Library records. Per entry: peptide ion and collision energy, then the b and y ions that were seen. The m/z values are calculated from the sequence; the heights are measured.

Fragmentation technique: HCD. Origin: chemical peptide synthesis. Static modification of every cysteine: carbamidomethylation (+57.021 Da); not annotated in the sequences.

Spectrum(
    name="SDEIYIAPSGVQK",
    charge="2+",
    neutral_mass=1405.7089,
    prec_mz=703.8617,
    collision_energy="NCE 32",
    mz=[147.113, 203.066, 275.171, 308.177, 332.109, 374.240, 431.261, 445.193, 518.293, 608.256, 615.346, 686.383, 721.340, 792.377, 799.467, 962.531, 1075.615, 1204.657],
    RelativeIntensity=[25, 430, 105, 4, 985, 32, 86, 276, 53, 140, 999, 899, 24, 2, 484, 689, 76, 4],
    label=["y(1)", "b(2)", "y(2)", "y(6) 2+", "b(3)", "y(3)", "y(4)", "b(4)", "y(5)", "b(5)", "y(6)", "y(7)", "b(6)", "b(7)", "y(8)", "y(9)", "y(10)", "y(11)"]
)

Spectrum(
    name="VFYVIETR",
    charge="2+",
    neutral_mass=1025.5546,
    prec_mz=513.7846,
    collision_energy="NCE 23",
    mz=[175.119, 247.144, 276.167, 390.716, 405.209, 410.207, 464.250, 509.276, 518.293, 617.362, 622.360, 751.403, 780.425, 927.493],
    RelativeIntensity=[4, 478, 48, 127, 96, 183, 59, 75, 327, 306, 14, 4, 999, 101],
    label=["y(1)", "b(2)", "y(2)", "y(6) 2+", "y(3)", "b(3)", "y(7) 2+", "b(4)", "y(4)", "y(5)", "b(5)", "b(6)", "y(6)", "y(7)"]
)

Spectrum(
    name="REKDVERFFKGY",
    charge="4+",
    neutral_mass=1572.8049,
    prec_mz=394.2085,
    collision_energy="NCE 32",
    mz=[182.081, 239.103, 265.140, 286.151, 305.167, 367.198, 409.221, 414.246, 445.910, 457.246, 464.918, 473.743, 514.266, 523.277, 529.273, 530.780, 580.790, 604.315, 817.436, 946.478],
    RelativeIntensity=[881, 599, 727, 999, 103, 247, 203, 480, 276, 239, 270, 699, 111, 592, 558, 255, 464, 566, 63, 124],
    label=["y(1)", "y(2)", "b(4) 2+", "b(2)", "b(7) 3+", "y(3)", "y(6) 2+", "b(3)", "b(10) 3+", "b(7) 2+", "b(11) 3+", "y(7) 2+", "y(4)", "y(8) 2+", "b(4)", "b(8) 2+", "y(9) 2+", "b(9) 2+", "y(6)", "y(7)"]
)

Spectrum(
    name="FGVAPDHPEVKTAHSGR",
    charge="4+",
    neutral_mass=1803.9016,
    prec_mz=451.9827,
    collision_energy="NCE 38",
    mz=[175.119, 205.097, 228.619, 232.140, 264.138, 304.166, 314.662, 319.172, 378.709, 406.883, 428.243, 456.231, 477.576, 492.765, 527.268, 541.291, 609.821, 628.316, 667.334, 715.860, 756.411, 855.480, 984.522, 1081.575],
    RelativeIntensity=[848, 486, 379, 151, 45, 41, 53, 519, 176, 128, 161, 495, 51, 72, 528, 805, 216, 928, 79, 138, 481, 393, 175, 999],
    label=["y(1)", "b(2)", "y(4) 2+", "y(2)", "y(5) 2+", "b(3)", "y(6) 2+", "y(3)", "y(7) 2+", "y(11) 3+", "y(8) 2+", "y(4)", "y(13) 3+", "y(9) 2+", "y(5)", "y(10) 2+", "y(11) 2+", "y(6)", "y(12) 2+", "y(13) 2+", "y(7)", "y(8)", "y(9)", "y(10)"]
)

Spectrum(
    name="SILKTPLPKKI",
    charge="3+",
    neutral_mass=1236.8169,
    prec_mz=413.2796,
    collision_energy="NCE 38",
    mz=[132.102, 201.123, 260.197, 272.179, 314.207, 320.705, 348.244, 388.292, 442.302, 485.345, 543.350, 598.429, 640.403, 695.481, 796.529, 924.624],
    RelativeIntensity=[72, 459, 999, 25, 91, 31, 29, 235, 165, 893, 519, 61, 102, 185, 122, 45],
    label=["y(1)", "b(2)", "y(2)", "b(5) 2+", "b(3)", "b(6) 2+", "y(6) 2+", "y(3)", "b(4)", "y(4)", "b(5)", "y(5)", "b(6)", "y(6)", "y(7)", "y(8)"]
)

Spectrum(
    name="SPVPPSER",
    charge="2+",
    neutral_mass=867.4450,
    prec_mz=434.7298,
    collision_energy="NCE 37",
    mz=[175.119, 185.092, 244.627, 284.160, 293.153, 304.162, 381.213, 391.194, 488.246, 585.299, 684.367, 694.341, 781.420],
    RelativeIntensity=[148, 434, 70, 59, 272, 17, 3, 41, 400, 999, 134, 2, 9],
    label=["y(1)", "b(2)", "y(4) 2+", "b(3)", "y(5) 2+", "y(2)", "b(4)", "y(3)", "y(4)", "y(5)", "y(6)", "b(7)", "y(7)"]
)

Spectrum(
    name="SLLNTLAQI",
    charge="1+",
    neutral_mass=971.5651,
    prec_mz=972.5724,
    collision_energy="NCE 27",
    mz=[201.123, 260.160, 314.207, 331.198, 428.250, 444.282, 529.298, 545.329, 642.382, 659.372, 713.419, 772.456, 841.478],
    RelativeIntensity=[256, 272, 367, 166, 240, 137, 999, 109, 570, 185, 661, 106, 332],
    label=["b(2)", "y(2)", "b(3)", "y(3)", "b(4)", "y(4)", "b(5)", "y(5)", "b(6)", "y(6)", "b(7)", "y(7)", "b(8)"]
)

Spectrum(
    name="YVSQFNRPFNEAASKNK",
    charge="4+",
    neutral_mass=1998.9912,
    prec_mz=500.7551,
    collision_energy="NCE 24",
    mz=[131.081, 147.113, 238.645, 261.156, 263.139, 274.164, 309.682, 350.171, 374.203, 389.251, 421.226, 431.225, 448.225, 459.241, 476.283, 478.230, 496.751, 508.264, 547.320, 550.950, 553.285, 570.285, 579.960, 580.622, 612.983, 618.357, 618.636, 627.307, 631.336, 688.357, 691.828, 727.347, 747.400, 761.892, 825.921, 861.442, 869.437, 870.429],
    RelativeIntensity=[1, 11, 5, 10, 155, 9, 26, 8, 5, 3, 3, 9, 4, 12, 22, 6, 98, 31, 60, 44, 22, 7, 999, 419, 142, 31, 3, 18, 11, 40, 24, 3, 8, 206, 10, 8, 7, 6],
    label=["y(2) 2+", "y(1)", "y(4) 2+", "y(2)", "b(2)", "y(5) 2+", "y(6) 2+", "b(3)", "y(7) 2+", "y(3)", "y(11) 3+", "y(8) 2+", "b(7) 2+", "y(12) 3+", "y(4)", "b(4)", "b(8) 2+", "y(13) 3+", "y(5)", "y(14) 3+", "y(10) 2+", "b(9) 2+", "y(15) 3+", "b(15) 3+", "y(16) 3+", "y(6)", "b(16) 3+", "b(10) 2+", "y(11) 2+", "y(12) 2+", "b(11) 2+", "b(12) 2+", "y(7)", "y(13) 2+", "y(14) 2+", "y(8)", "y(15) 2+", "b(15) 2+"]
)

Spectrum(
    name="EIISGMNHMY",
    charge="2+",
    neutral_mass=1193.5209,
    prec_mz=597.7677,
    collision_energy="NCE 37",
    mz=[182.081, 243.134, 313.122, 356.218, 443.250, 450.181, 564.224, 752.285, 839.317, 952.402],
    RelativeIntensity=[117, 999, 158, 37, 14, 717, 212, 223, 500, 141],
    label=["y(1)", "b(2)", "y(2)", "b(3)", "b(4)", "y(3)", "y(4)", "y(6)", "y(7)", "y(8)"]
)

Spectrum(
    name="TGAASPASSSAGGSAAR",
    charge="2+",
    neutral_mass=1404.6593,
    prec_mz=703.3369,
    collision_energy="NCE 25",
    mz=[175.119, 230.114, 301.151, 388.183, 509.749, 553.265, 556.273, 589.305, 676.337, 763.369, 850.401, 888.406, 1018.491, 1105.523],
    RelativeIntensity=[62, 145, 142, 244, 320, 125, 59, 63, 103, 107, 79, 84, 999, 203],
    label=["y(1)", "b(3)", "b(4)", "b(5)", "y(12) 2+", "y(13) 2+", "b(7)", "y(7)", "y(8)", "y(9)", "y(10)", "b(11)", "y(12)", "y(13)"]
)

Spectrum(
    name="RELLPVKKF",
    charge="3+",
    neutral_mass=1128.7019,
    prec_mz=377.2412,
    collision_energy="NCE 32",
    mz=[166.086, 256.663, 286.151, 294.181, 305.190, 309.702, 366.244, 399.235, 422.276, 512.319, 521.345, 609.372, 618.397, 708.440, 731.481, 836.535],
    RelativeIntensity=[45, 2, 352, 215, 1, 177, 11, 999, 179, 268, 66, 1, 174, 23, 2, 14],
    label=["y(1)", "b(4) 2+", "b(2)", "y(2)", "b(5) 2+", "y(5) 2+", "y(6) 2+", "b(3)", "y(3)", "b(4)", "y(4)", "b(5)", "y(5)", "b(6)", "y(6)", "b(7)"]
)

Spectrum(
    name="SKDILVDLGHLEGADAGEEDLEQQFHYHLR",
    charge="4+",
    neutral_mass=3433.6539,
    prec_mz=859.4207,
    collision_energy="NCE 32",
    mz=[175.119, 216.134, 288.203, 331.161, 425.262, 444.245, 557.329, 588.325, 629.310, 685.852, 689.372, 725.384, 832.051, 872.453, 900.919, 936.437, 960.118, 997.813, 1000.511, 1035.507, 1057.980, 1073.850, 1089.532, 1122.501, 1128.570, 1179.043, 1257.612, 1276.083],
    RelativeIntensity=[877, 999, 264, 993, 749, 342, 330, 861, 244, 292, 204, 652, 267, 713, 326, 528, 331, 479, 639, 260, 575, 281, 173, 685, 373, 374, 290, 279],
    label=["y(1)", "b(2)", "y(2)", "b(3)", "y(3)", "b(4)", "b(5)", "y(4)", "y(9) 2+", "y(10) 2+", "b(13) 2+", "y(5)", "y(21) 3+", "y(6)", "y(14) 2+", "y(15) 2+", "y(25) 3+", "y(26) 3+", "y(7)", "y(27) 3+", "y(18) 2+", "y(28) 3+", "b(21) 2+", "y(19) 2+", "y(8)", "y(20) 2+", "y(9)", "y(22) 2+"]
)

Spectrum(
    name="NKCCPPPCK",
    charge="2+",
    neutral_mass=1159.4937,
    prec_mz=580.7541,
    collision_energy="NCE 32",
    mz=[147.113, 243.145, 307.143, 403.176, 404.196, 501.249, 523.733, 598.302, 758.332, 918.363],
    RelativeIntensity=[928, 214, 118, 184, 335, 518, 226, 999, 327, 495],
    label=["y(1)", "b(2)", "y(2)", "b(3)", "y(3)", "y(4)", "y(8) 2+", "y(5)", "y(6)", "y(7)"]
)